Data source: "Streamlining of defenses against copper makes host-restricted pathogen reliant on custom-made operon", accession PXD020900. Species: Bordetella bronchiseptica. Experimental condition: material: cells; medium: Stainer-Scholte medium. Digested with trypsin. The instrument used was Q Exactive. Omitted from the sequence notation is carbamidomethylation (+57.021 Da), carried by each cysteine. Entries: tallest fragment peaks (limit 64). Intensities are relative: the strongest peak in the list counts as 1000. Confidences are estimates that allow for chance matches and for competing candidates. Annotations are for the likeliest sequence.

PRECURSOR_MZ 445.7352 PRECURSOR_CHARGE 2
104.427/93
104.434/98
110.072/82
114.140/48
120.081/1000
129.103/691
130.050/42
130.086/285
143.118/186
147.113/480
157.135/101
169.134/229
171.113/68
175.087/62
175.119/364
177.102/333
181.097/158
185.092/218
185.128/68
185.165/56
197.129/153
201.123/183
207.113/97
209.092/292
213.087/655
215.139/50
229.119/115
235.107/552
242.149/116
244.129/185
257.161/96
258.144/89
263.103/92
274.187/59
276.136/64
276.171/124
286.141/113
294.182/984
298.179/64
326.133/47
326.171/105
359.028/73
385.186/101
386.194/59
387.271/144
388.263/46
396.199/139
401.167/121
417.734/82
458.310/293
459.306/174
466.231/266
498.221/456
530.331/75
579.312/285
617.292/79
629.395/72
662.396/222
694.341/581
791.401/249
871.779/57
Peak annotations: 120.081 imm. F; 129.103 y1-H2O; 130.086 y1-NH3; 147.113 y1; 169.134 a2; 197.129 b2; 276.171 y2-H2O; 286.141 int DIG; 294.182 y2; 326.171 int PDI; 396.199 y7^2; 401.167 int DIGD; 466.231 y4; 498.221 int PDIGD; 579.312 y5; 694.341 y6; 791.401 y7
First choice: VPDIGDFK
Est. probability: 0.99
Modifications: none; Calculated mass: 889.4545 Da; Explained intensity: 50%; Backbone bonds with an ion: 6 of 7; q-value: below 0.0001; Precursor neutral mass: 889.456 Da